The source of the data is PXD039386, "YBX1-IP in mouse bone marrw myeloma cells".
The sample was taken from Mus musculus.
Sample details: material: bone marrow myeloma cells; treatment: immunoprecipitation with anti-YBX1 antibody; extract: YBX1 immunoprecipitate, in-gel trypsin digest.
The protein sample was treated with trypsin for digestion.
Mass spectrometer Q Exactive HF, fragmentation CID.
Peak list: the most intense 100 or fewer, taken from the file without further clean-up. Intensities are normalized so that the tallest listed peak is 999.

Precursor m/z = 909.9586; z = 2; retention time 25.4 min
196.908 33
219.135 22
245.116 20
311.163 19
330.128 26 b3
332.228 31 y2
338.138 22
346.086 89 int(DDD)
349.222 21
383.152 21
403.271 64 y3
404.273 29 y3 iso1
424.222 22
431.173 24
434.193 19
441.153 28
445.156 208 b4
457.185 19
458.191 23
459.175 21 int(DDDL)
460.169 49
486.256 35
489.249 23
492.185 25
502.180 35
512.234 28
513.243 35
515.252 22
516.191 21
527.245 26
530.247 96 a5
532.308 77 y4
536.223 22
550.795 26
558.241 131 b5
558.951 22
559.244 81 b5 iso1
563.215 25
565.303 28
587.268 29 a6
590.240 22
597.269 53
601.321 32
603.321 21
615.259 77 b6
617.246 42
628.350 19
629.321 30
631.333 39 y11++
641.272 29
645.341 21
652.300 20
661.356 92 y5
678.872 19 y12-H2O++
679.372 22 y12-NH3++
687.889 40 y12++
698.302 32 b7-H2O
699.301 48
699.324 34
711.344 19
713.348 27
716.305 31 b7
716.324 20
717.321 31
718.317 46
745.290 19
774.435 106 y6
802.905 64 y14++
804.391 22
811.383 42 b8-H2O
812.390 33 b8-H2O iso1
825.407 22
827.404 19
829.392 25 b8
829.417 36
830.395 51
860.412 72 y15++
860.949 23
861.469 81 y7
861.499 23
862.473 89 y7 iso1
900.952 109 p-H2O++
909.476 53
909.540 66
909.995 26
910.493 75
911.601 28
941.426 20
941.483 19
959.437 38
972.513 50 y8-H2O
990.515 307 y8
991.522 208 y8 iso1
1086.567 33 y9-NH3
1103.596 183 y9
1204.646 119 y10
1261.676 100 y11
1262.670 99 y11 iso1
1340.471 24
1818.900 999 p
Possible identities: {"VDDDLGTIESLEEAK[Carbamidomethyl]K": "leaning"}